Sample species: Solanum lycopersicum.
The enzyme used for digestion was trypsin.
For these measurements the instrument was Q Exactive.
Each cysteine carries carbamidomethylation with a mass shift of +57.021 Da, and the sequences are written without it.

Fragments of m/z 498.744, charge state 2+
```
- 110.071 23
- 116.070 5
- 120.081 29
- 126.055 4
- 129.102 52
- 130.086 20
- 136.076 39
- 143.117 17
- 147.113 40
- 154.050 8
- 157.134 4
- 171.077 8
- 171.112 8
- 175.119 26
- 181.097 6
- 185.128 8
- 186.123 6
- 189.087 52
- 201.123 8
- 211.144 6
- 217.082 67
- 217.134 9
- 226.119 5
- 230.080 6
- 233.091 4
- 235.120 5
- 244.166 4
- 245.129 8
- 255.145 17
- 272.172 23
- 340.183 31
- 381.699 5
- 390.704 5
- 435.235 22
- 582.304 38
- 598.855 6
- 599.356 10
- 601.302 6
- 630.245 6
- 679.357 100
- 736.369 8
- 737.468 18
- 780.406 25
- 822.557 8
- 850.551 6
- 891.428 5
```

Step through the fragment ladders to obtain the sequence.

The neutral mass of the precursor (m/z 498.744, 2+) is 995.473 Da.

y ions read from the C-terminal end; the starting point is water plus a proton (19.018):
y1 175.119: +156.101 = R
y2 272.172: +97.053 = P
y3 435.235: +163.063 = Y
y4 582.304: +147.069 = F
y5 679.357: +97.053 = P
y6 780.406: +101.049 = T
Final y -> MH+: 216.07 = maybe D + T, or E + S; order not shown

From these steps alone: [216.07 Da]TPFYPR.

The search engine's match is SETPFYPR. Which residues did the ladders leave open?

SE accounts for the 216.07 gap (calc. 216.075).
Its calculated mass is 995.471 Da, and the precursor gives 995.473.

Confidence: 0.99
Ions assigned:
ion	m/z
imm. F	120.081
imm. Y	136.076
y1	175.119
a2	189.087
b2	217.082
int. PF-CO	217.134
int. PF	245.129
y2-NH3	255.145
y2	272.172
y5++	340.183
y6-H2O++	381.699
y6++	390.704
y3	435.235
y4	582.304
y5	679.357
y6	780.406